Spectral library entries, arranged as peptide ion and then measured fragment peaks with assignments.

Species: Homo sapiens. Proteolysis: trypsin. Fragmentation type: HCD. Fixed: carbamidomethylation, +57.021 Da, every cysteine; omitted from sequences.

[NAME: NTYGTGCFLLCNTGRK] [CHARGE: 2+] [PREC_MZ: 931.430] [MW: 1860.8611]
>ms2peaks
{129.102, 999} "y1-H2O"
{110.071, 850}
{244.165, 800}
{136.076, 733} "imm Y"
{848.440, 645} "y7"
{735.361, 608} "y6"
{944.540, 573}
{216.098, 517} "b2"
{823.894, 475} "y14²⁺"
{188.102, 435} "a2"
{1326.650, 415}
{1484.692, 404} "y13 13C"
{922.925, 402} "precursor-NH3²⁺"
{272.173, 391}
{1483.695, 340} "y13"
{961.521, 324} "y8"
{147.113, 308} "y1"
{945.526, 290}
{1325.625, 290} "y11"
{185.165, 256}
{198.087, 250} "b2-H2O"
{1114.469, 246}
{742.346, 238}
{1108.584, 238} "y9"
{669.951, 233}
{175.119, 224}
{1268.612, 217} "y10"
{130.087, 211} "y1-NH3"
{914.418, 209}
{138.055, 203}
{379.161, 198} "b3"
{322.053, 197}
{1647.716, 195}
{921.908, 194}
{101.071, 131}
{670.284, 127}
{702.974, 125}
{1159.555, 122}
{663.329, 121} "y11²⁺"
{1229.529, 116}
ID confidence: very likely

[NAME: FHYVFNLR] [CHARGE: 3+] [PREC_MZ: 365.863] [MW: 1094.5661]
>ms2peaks
{120.081, 999} "imm F"
{448.197, 413} "b3"
{285.134, 373} "b2"
{402.246, 268} "y3"
{175.119, 228} "y1"
{288.203, 152} "y2"
{385.219, 140} "y3-NH3"
{260.139, 129}
{239.971, 125}
{136.076, 111} "imm Y"
{110.071, 104} "imm H"
{547.265, 86} "b4"
{532.287, 85} "y4-NH3"
{130.065, 85}
{549.317, 74} "y4"
{268.109, 72}
{413.212, 71}
{103.054, 70}
{105.034, 62}
{129.102, 61}
{428.195, 60}
{147.113, 49}
{158.092, 49} "y1-NH3"
{130.086, 46}
{199.181, 45}
{123.117, 42}
{202.107, 38}
{187.144, 35}
{301.129, 22} "int(HY)"
{257.981, 21}
{112.087, 20} "imm R-NH3"
{368.194, 19}
{271.176, 19} "y2-NH3"
{387.182, 18}
{336.894, 18}
{166.062, 18}
{170.060, 18}
{149.023, 17}
{115.086, 16}
{519.273, 16} "a4"
ID confidence: near certain

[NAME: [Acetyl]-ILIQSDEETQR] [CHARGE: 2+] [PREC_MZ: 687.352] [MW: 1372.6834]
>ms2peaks
{269.187, 999} "b2"
{992.433, 992} "y8"
{864.373, 927} "y7"
{975.412, 391} "y8-NH3"
{487.715, 294} "y8-H2O²⁺"
{777.340, 275} "y6"
{1105.518, 271} "y9"
{199.182, 240} "int(LI-CO)"
{974.419, 225} "y8-H2O"
{662.313, 213} "y5"
{404.228, 176} "y3"
{382.272, 164} "b3"
{533.271, 160} "y4"
{571.804, 154}
{571.302, 139}
{242.151, 117} "int(IQ)"
{1142.586, 115}
{175.121, 105} "y1"
{1141.585, 99}
{622.330, 81}
{136.077, 76}
{315.042, 74}
{722.381, 68}
{227.177, 67} "int(LI)"
{129.104, 62}
{672.852, 61}
{128.108, 56} "a1"
{846.365, 53} "y7-H2O"
{303.179, 50} "y2"
{672.341, 41}
{147.114, 33}
{269.158, 32}
{644.310, 28}
{354.278, 27} "a3"
{156.104, 26} "b1"
{134.995, 26}
{1218.610, 25} "y10"
{958.389, 24}
{471.995, 23}
{957.393, 23}
ID confidence: near certain

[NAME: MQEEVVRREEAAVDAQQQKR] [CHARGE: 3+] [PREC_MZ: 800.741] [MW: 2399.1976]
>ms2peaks
{821.895, 999} "b14²⁺"
{758.427, 952} "y6"
{175.119, 915} "y1"
{795.066, 484} "precursor-NH3³⁺"
{1114.574, 394}
{104.053, 339} "imm M"
{873.454, 327} "y7"
{129.102, 320}
{643.810, 294} "b10²⁺"
{1113.550, 291} "b19²⁺"
{260.106, 266} "b2"
{149.074, 213}
{1063.042, 179}
{1062.554, 177}
{671.362, 173} "y17³⁺"
{137.116, 164}
{972.516, 163} "y8"
{789.394, 156}
{629.813, 148}
{857.418, 147} "b15²⁺"
{185.127, 141}
{101.071, 138} "imm Q"
{544.283, 135}
{921.443, 125} "b16²⁺"
{1043.565, 122} "y9"
{818.344, 122}
{628.341, 115}
{565.292, 109}
{764.888, 108} "y13²⁺"
{985.477, 107} "b17²⁺"
{579.290, 107} "b9²⁺"
{998.022, 107} "y17-NH3²⁺"
{898.510, 105}
{136.076, 105}
{698.362, 104}
{171.076, 103}
{243.080, 101} "b2-NH3"
{127.087, 100}
{786.401, 99}
{158.092, 97} "y1-NH3"
ID confidence: near certain

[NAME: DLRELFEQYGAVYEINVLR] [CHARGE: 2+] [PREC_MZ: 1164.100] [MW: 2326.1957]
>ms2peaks
{1106.587, 999} "y18²⁺"
{175.118, 237} "y1"
{1155.586, 206} "precursor-NH3²⁺"
{110.071, 165}
{251.149, 122}
{136.061, 120}
{614.396, 115} "y5"
{903.455, 104} "b7"
{871.428, 102}
{223.154, 97}
{1142.566, 83}
{129.102, 81}
{1373.762, 68}
{675.307, 65}
{1136.065, 61}
{1155.099, 60} "precursor-H2O²⁺"
{1143.095, 57}
{1424.744, 56} "y12"
{1133.607, 53}
{1714.799, 48}
{346.222, 47}
{385.218, 46} "b3"
{330.059, 43}
{1231.610, 40}
{2153.069, 40} "b18"
{136.075, 38} "imm Y"
{120.080, 38} "imm F"
{152.056, 38}
{1230.603, 37}
{1713.785, 36}
{1050.045, 36} "y17²⁺"
{1098.569, 35}
{1421.686, 35}
{364.233, 35}
{1380.763, 35}
{362.202, 35}
{1296.689, 35} "y11"
{484.285, 34} "y4-NH3"
{906.501, 34} "y7"
{501.312, 33} "y4"
ID confidence: near certain